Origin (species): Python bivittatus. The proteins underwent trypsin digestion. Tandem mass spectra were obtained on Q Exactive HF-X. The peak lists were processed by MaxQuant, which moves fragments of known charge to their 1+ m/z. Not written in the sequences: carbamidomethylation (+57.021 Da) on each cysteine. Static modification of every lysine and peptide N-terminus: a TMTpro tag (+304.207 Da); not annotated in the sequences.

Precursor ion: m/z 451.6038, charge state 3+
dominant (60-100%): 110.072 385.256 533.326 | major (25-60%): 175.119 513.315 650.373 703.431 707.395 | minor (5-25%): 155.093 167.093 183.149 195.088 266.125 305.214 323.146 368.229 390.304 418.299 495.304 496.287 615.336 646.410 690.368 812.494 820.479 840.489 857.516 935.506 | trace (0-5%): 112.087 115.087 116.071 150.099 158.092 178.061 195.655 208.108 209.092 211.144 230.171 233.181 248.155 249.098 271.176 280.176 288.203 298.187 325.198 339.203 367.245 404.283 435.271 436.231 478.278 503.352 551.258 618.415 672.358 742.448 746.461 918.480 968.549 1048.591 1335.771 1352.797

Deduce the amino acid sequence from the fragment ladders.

The precursor ion (m/z 451.6038, charge 3+) has a neutral mass of 1351.790 Da.

y series read C-terminus first; origin at water plus a proton (19.018):
y1 175.119: +156.101 = R
y2 288.203: +113.084 = L/I
y3 385.256: +97.053 = P
y4 513.315: +128.059 = Q
y5 650.373: +137.058 = H
y6 707.395: +57.022 = G
y7 820.479: +113.084 = L/I
y8 935.506: +115.027 = D
Gap between the last y ion and the whole peptide (MH+): 417.29 = L/I with the terminal +304.21

Start at 1.007 (a proton) and follow the b series from the N-terminus:
b1 418.299: +417.292 = L/I with the terminal +304.21
b2 533.326: +115.027 = D
b3 646.410: +113.084 = L/I
b4 703.431: +57.021 = G
b5 840.489: +137.058 = H
b6 968.549: +128.060 = Q
Mass difference, last b ion to MH+ minus H2O: 366.24 = an unassigned stretch

The assignment is IDIGHQPIR, and calculation gives its mass as 1351.790 Da. Telling L from I takes more than these masses.

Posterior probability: 0.99
Peak assignments: 175.119 (y1), 288.203 (y2), 385.256 (y3), 513.315 (y4), 650.373 (y5), 707.395 (y6), 820.479 (y7), 935.506 (y8), 418.299 (b1), 533.326 (b2), 646.410 (b3), 703.431 (b4), 840.489 (b5), 968.549 (b6), 158.092 (y1-NH3), 271.176 (y2-NH3), 367.245 (y3-H2O), 368.229 (y3-NH3), 495.304 (y4-H2O), 496.287 (y4-NH3), 690.368 (y6-NH3), 918.480 (y8-NH3), 390.304 (a1), 618.415 (a3), 812.494 (a5), 1352.797 (precursor), 167.093 (int(GH-CO)), 183.149 (int(PI-CO)), 195.088 (int(GH)), 211.144 (int(PI)), 266.125 (int(HQ)), 323.146 (int(GHQ)), 339.203 (int(QPI)), 436.231 (int(IGHQ)), 110.072 (H immonium), 112.087 (R-NH3 immonium), 305.214 (tag ion)